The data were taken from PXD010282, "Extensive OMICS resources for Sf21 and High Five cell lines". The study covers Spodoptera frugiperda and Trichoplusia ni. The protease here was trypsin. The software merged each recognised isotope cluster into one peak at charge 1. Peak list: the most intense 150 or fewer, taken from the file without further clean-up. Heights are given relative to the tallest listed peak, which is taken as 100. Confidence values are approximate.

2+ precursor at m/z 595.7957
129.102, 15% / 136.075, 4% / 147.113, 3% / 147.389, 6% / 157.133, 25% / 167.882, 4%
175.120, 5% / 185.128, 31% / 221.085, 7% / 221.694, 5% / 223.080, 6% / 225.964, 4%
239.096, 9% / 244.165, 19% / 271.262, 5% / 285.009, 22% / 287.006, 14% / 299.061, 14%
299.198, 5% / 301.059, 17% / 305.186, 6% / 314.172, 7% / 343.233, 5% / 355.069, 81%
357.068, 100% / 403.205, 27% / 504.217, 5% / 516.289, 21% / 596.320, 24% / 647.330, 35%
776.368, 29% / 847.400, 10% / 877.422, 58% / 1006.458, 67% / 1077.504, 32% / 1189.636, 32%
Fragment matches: a2 at 157.13 | y1 at 175.12 | b2 at 185.13 | b3 at 314.17 | y3 at 403.21 | y4 at 516.29 | y5 at 647.33 | y6 at 776.37 | y7 at 877.42 | y8 at 1006.46 | y9 at 1077.50
Ranked matches:
* LAETEMLNNR (99%)
Mass error: +0.6 ppm; Bond coverage: 8 of 9; Measured neutral mass: 1189.577 Da; Order not fixed by the main ion series: none